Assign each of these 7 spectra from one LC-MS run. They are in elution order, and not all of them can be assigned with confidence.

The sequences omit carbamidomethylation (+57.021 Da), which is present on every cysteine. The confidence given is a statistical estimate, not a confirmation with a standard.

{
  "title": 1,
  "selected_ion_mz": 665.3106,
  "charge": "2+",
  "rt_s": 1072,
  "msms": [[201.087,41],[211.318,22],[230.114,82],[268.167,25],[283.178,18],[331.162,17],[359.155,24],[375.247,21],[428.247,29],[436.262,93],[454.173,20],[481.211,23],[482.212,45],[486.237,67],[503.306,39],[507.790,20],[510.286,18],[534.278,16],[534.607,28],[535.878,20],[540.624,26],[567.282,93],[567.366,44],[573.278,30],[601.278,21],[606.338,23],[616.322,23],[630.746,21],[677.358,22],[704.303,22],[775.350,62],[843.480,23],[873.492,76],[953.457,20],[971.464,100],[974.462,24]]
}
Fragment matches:
971.464 y9
436.262 y4
230.114 b3
873.492 y9-H3PO4
486.237 y9^2
775.350 y7
201.087 internal-AE
268.167 y2
359.155 b4
616.322 prec-H3PO4^2
606.338 y6-H3PO4
677.358 y7-H3PO4
704.303 y6
953.457 y9-H2O
331.162 a4
Peptide call: SAAEPVAST[Phospho]PASR[Label:13C(6)] [low, 60%] / SAAEPVAS[Phospho]TPASR[Label:13C(6)] [low, 40%]
Too few site-determining ions to place the modification firmly.
From protein: Casein kinase I isoform epsilon (CSNK1E, P49674)

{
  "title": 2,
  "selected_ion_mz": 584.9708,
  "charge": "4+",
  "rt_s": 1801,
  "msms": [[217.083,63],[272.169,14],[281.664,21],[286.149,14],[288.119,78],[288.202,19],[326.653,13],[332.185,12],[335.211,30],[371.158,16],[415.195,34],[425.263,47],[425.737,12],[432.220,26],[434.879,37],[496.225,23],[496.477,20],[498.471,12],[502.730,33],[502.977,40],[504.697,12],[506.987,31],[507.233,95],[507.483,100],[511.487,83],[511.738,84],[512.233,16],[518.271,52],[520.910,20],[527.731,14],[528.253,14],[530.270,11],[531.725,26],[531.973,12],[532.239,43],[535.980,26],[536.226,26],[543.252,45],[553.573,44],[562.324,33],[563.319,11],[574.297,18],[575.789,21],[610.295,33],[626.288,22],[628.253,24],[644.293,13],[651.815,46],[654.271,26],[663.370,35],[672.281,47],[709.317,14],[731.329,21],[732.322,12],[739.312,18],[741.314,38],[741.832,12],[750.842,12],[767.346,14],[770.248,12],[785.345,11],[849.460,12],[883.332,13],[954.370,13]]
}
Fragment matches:
518.271 y9^2
425.263 y3
543.252 b4
741.314 b6-H3PO4
663.370 y5
415.195 b3
610.295 y11-H3PO4^2
562.324 y4
626.288 b5-H3PO4
575.789 y10^2
281.664 y4^2
288.202 y2
371.158 b6-H3PO4^2
286.149 b2
849.460 y7
332.185 y5^2
Peptide call: REEQT[Phospho]DT[Phospho]S[Phospho]DGESVTHHIR [fairly high, 95%]
Modified residues: phosphorylation on T5, phosphorylation on T7 and phosphorylation on S8; Monoisotopic mass: 2335.8509 Da; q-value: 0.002; From protein: Guanine nucleotide-binding protein-like 1 (GNL1, P36915)

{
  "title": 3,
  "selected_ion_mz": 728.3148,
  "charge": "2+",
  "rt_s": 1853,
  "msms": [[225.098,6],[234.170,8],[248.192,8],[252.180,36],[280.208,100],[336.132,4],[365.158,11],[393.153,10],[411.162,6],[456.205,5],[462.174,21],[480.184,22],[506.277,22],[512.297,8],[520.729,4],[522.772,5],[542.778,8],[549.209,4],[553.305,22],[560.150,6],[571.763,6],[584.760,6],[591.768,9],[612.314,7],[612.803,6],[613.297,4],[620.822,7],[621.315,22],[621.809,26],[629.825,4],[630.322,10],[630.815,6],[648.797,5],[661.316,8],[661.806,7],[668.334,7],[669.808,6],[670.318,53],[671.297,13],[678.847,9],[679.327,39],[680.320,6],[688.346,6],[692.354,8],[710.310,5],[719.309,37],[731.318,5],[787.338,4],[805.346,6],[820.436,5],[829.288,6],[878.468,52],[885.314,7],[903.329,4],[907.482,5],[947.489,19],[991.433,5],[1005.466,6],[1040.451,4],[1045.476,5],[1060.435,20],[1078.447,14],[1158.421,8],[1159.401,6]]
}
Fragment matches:
280.208 y2
878.468 y8
679.327 prec-H3PO4^2
719.309 prec-H2O^2
553.305 y5
480.184 b5-H3PO4
947.489 y9-H3PO4
1078.447 b11-H3PO4
393.153 b4-H2O
591.768 y10^2
1158.421 b11-H2O
542.778 y10-H3PO4^2
885.314 b8-H2O
668.334 y6
560.150 b5-H2O
225.098 internal-SH
411.162 b4
805.346 b8-H3PO4
1045.476 y9
903.329 b8
Peptide call: EGSHS[Phospho]PLDSADVR[Label:13C(6)] [high, 99%]
Modified residues: phosphorylation on S5 and a heavy SILAC label on R13; Monoisotopic mass: 1454.6134 Da; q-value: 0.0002; From protein: G-protein-signaling modulator 1 (GPSM1, Q86YR5)

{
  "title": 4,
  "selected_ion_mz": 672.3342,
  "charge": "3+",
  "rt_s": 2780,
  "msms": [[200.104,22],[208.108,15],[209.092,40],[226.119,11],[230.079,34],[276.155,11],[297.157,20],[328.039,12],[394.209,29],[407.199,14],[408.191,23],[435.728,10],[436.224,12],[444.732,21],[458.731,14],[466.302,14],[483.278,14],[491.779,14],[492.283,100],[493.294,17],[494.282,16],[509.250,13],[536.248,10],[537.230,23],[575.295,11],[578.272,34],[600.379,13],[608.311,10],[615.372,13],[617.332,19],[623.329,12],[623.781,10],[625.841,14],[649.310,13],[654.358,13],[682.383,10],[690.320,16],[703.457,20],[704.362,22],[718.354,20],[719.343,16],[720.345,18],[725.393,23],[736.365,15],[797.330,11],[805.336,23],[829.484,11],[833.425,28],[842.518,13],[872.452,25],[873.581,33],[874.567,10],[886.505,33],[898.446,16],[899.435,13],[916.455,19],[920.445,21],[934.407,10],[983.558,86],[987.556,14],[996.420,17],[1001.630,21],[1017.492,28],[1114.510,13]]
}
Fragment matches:
492.283 y10^2
983.558 y10
209.092 b2-NH3
886.505 y9
408.191 b4-NH3
537.230 b5-NH3
297.157 b3
208.108 b2-H2O
736.365 b7-H3PO4
625.841 y13-H3PO4^2
483.278 y10-H2O^2
600.379 y5
829.484 y8
226.119 b2
536.248 b5-H2O
682.383 y14-H3PO4^2
Peptide call: QPAQELS[Phospho]PTPGGTAHQALK[Label:2H(4)] [fairly high, 95%] / QPAQELSPT[Phospho]PGGTAHQALK[Label:2H(4)] [very low, 5%]
Too few site-determining ions to place the modification firmly.
Modified residues: phosphorylation on S7 and a SILAC label on K19; Monoisotopic mass: 2013.9823 Da; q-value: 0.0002; From protein: Centrosomal protein of 131 kDa (CEP131, Q9UPN4)

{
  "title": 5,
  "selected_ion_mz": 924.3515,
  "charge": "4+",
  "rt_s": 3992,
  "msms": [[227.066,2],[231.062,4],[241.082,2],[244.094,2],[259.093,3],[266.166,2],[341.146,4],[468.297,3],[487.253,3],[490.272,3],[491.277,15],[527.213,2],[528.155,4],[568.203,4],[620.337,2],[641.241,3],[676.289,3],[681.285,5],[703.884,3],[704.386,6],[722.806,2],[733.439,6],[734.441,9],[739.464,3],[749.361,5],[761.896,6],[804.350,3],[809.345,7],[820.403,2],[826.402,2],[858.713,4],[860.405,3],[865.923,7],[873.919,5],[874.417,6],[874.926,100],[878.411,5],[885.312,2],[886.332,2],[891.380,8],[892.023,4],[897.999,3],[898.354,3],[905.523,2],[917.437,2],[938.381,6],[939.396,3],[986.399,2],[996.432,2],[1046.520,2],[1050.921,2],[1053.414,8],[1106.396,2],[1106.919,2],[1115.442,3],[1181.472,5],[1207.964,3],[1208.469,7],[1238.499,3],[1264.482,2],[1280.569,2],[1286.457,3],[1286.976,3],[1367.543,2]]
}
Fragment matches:
491.277 y5
1053.414 b9
809.345 b7
1208.469 y21-H3PO4^2
938.381 b8
749.361 y7
878.411 y8
681.285 b6
1181.472 b10
341.146 b6^2
568.203 b5
231.062 b2
1115.442 y19-H3PO4^2
1286.457 b22-H3PO4^2
860.405 y8-H2O
1238.499 b11
1050.921 y18-H3PO4^2
986.399 y17-H3PO4^2
266.166 y2
1367.543 b12
527.213 b9^2
244.094 internal-GAD
Peptide call: DDEAHLQEDQGEEECFHDCS[Phospho]ASFEEEPGADK[Label:2H(4)] [low, 60%] / DDEAHLQEDQGEEECFHDCSAS[Phospho]FEEEPGADK[Label:2H(4)] [low, 40%]
Too few site-determining ions to place the modification firmly.
From protein: Tetratricopeptide repeat protein 1 (TTC1, Q99614)

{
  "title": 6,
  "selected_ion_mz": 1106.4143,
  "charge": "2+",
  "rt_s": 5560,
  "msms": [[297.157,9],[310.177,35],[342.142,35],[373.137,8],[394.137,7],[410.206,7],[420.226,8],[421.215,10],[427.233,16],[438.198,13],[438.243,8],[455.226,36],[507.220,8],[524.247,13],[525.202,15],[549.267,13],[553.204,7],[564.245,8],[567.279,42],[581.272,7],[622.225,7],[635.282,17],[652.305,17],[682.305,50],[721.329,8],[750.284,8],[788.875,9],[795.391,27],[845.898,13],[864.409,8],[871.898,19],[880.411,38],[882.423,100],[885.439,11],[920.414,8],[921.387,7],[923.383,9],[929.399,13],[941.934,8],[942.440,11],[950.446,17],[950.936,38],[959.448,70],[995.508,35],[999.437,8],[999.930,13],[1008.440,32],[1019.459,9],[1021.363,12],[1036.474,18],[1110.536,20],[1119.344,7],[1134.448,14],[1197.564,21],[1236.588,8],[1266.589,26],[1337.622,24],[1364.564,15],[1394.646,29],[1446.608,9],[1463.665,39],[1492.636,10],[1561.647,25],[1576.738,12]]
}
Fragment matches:
882.423 y7
682.305 y5
567.279 y4
455.226 b5-H3PO4
310.177 y2
342.142 b4-H3PO4
995.508 y8
1394.646 y13-H3PO4
795.391 y6
1266.589 y11-H3PO4
1561.647 y14-H3PO4
1337.622 y12-H3PO4
1197.564 y10
1110.536 y9
1364.564 y11
549.267 y4-H2O
1492.636 y13
750.284 b8-H3PO4
864.409 y7-H2O
373.137 internal-DEQ
420.226 y3-H2O
622.225 b6-H3PO4
1119.344 b11-H3PO4
553.204 b5
Peptide call: TGS[Phospho]NIS[Phospho]GAS[Phospho]SDISLDEQYK [medium, 70%] / T[Phospho]GSNIS[Phospho]GAS[Phospho]SDISLDEQYK [very low, 25%]
Too few site-determining ions to place the modification firmly.
From protein: Oxysterol-binding protein 1 (OSBP, P22059)

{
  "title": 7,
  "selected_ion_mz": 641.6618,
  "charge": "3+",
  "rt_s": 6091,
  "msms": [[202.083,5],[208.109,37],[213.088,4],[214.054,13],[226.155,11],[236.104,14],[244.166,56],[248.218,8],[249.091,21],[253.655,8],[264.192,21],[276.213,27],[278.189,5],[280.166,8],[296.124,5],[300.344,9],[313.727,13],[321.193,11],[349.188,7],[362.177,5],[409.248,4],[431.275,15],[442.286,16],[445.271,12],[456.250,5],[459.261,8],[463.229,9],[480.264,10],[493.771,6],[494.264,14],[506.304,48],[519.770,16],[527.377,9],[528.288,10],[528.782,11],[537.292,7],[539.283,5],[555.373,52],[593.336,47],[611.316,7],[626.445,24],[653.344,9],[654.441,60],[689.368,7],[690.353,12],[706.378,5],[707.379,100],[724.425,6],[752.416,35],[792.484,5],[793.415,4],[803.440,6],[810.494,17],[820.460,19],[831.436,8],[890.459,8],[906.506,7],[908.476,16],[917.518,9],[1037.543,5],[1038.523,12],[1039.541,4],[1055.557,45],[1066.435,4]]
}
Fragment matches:
707.379 y6
654.441 b6-H3PO4
555.373 b5-H3PO4
506.304 y4
593.336 y5
752.416 b6
276.213 b2
820.460 y7
908.476 b8-H3PO4
442.286 b4-H3PO4
690.353 y6-NH3
917.518 y8
653.344 b5
248.218 a2
459.261 y8^2
253.655 y4^2
537.292 y10-H3PO4^2
689.368 y6-H2O
724.425 a6
803.440 y7-NH3
493.771 y9-H3PO4^2
278.189 b5-H3PO4^2
202.083 internal-NS
409.248 y3
Peptide call: R[Label:13C(6)]IPS[Phospho]IVSS[Phospho]PLNSPLDR[Label:13C(6)] [fairly high, 85%] / R[Label:13C(6)]IPS[Phospho]IVS[Phospho]SPLNSPLDR[Label:13C(6)] [very low, 5%]
Too few site-determining ions to place the modification firmly.
Modified residues: a heavy SILAC label on R1, phosphorylation on S4, phosphorylation on S8 and a heavy SILAC label on R16; Monoisotopic mass: 1921.9467 Da; From protein: Nuclear pore complex protein Nup153 (NUP153, P49790)

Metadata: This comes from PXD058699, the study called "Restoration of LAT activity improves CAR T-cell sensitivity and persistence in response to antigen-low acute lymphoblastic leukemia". This one is from Homo sapiens. Recorded for this sample: strain: Jurkat (CD22BBz CAR clone) co-incubated with NALM6; material: cells; time: 15 min co-incubation; extract: phosphopeptides (TiO2 and Fe-NTA enrichment); fraction: high pH fraction 6. Protease used: trypsin. Data were collected with HCD fragmentation on Q Exactive HF-X.